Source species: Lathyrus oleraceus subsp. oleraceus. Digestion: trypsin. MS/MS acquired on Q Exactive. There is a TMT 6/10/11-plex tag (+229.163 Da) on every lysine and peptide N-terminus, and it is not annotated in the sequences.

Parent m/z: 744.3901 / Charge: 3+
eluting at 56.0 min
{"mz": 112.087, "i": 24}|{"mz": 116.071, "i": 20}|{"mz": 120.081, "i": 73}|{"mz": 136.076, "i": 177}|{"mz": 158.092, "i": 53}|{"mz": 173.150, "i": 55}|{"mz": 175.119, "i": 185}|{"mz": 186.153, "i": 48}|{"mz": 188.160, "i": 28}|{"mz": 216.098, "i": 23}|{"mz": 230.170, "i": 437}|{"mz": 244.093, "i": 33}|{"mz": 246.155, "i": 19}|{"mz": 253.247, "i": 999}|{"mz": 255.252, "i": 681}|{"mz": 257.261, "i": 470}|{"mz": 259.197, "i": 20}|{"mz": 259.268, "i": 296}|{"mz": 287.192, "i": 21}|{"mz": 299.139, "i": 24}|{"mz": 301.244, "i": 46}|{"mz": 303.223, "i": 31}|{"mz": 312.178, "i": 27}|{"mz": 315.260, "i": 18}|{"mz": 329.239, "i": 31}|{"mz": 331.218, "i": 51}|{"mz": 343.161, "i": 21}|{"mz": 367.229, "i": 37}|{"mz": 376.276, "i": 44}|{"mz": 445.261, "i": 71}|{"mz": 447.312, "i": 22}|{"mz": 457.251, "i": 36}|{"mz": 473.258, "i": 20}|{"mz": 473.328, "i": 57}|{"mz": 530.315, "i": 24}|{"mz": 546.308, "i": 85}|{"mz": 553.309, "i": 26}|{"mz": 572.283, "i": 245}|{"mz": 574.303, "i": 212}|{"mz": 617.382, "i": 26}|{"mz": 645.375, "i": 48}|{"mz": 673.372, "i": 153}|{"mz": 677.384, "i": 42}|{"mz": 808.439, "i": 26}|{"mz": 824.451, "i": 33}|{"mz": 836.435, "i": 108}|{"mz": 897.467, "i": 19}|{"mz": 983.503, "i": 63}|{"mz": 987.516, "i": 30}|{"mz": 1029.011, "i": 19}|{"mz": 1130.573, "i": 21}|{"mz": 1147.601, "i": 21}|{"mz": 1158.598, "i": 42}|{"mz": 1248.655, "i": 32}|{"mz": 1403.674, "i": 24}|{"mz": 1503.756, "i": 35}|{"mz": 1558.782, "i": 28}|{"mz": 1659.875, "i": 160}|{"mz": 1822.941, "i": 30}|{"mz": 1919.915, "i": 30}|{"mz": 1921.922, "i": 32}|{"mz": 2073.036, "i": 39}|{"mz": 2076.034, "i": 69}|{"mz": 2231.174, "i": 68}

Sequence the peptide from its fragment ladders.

Precursor m/z = 744.3901, charge = 3+, neutral mass = 2230.148 Da.

y series, C-terminal residue first, counted from water plus a proton (19.018):
y1 175.119: +156.101 = R
y2 246.155: +71.036 = A
y4 572.283: +326.128 = a mass that would fit Y + Y
y? 1248.655: +676.372 = an open gap
y? 1558.782: +310.127 = possibly F + Y (order not shown)
From: last y ion; to: whole peptide (MH+); difference: 672.37 = an open gap

With a proton (1.007) as the starting point, the b ladder from the N-terminus reads:
b1 331.218: +330.211 = T with the terminal +229.16
b2 445.261: +114.043 = N
b3 574.303: +129.042 = E
b4 673.372: +99.069 = V
b5 836.435: +163.063 = Y
b6 983.503: +147.068 = F
b7 1130.573: +147.070 = F
b? 1659.875: +529.302 = an open gap
b? 1822.941: +163.066 = Y
Delta (MH+ - H2O - last b): 390.20 = an open gap

From b 1822.941, y 246.155 and the neutral mass: 163.07 = Y

So far the sequence reads TNEVYFF{529.302}YYAR, with masses in place of the unread parts.

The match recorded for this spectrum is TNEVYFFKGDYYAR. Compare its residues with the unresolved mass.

529.302: K[+229.1629]GD, 529.306 by calculation
Calculated mass 2230.146 Da; observed 2230.148 Da.

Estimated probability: 0.99
Fragment annotation:
112.087 → immonium R-NH3
120.081 → immonium F
136.076 → immonium Y
158.092 → y1-NH3
175.119 → y1
230.170 → intact tag
246.155 → y2
303.223 → a1
331.218 → b1
343.161 → internal-NEV
445.261 → b2
530.315 → internal-KGD
546.308 → a3
572.283 → y4
574.303 → b3
645.375 → a4
673.372 → b4
677.384 → internal-FKGD
808.439 → a5
836.435 → b5
983.503 → b6
1130.573 → b7
1248.655 → y8
1558.782 → y10
1659.875 → b10
1822.941 → b11